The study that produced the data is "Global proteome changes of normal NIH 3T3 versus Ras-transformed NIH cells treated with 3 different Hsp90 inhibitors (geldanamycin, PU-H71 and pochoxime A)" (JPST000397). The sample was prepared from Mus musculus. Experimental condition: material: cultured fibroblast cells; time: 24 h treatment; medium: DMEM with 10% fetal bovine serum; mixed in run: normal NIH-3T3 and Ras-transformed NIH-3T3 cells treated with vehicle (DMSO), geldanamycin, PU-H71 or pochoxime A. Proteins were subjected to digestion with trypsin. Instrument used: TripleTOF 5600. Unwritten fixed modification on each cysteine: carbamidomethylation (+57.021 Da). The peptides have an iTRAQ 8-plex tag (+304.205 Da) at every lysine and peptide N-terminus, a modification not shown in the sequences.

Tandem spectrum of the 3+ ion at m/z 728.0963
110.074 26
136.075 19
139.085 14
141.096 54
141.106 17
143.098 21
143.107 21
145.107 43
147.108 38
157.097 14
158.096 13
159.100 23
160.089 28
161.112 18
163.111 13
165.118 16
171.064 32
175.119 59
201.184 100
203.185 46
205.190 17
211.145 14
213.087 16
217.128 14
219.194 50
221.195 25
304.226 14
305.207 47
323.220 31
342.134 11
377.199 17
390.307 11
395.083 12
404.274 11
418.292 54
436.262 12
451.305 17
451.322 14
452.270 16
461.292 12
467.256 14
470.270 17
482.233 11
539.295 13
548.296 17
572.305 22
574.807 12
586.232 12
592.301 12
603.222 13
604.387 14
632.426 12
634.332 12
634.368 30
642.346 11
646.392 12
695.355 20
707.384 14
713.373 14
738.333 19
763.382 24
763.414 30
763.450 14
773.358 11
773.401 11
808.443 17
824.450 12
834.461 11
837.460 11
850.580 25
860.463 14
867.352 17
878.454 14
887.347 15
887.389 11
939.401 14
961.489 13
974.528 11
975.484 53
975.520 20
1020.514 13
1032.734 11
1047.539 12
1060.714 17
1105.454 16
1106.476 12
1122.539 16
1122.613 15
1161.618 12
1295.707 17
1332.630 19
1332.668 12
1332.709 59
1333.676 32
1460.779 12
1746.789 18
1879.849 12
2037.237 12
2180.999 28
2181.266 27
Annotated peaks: 175.119 y1, 634.368 y5, 763.414 y6, 975.484 y8, 1122.539 y9, 1332.709 y11, 418.292 b1, 850.580 b2, 1060.714 b4, 470.270 y4-NH3, 390.307 a1, 1032.734 a4
ID: LKPLFPDEFNVVR, confident
Theoretical neutral mass: 2181.2771 Da
Precursor error: -4.6 ppm
Matched intensity: 19%
Cleavages seen: 7 of 12
Protein match: Tumor necrosis factor alpha-induced protein 2 (Tnfaip2, Q61333)
Residues: 272-284
Precursor neutral mass: 2181.267 Da
Residues whose order the peaks leave open: P3-L4, P6-D7, F9-V12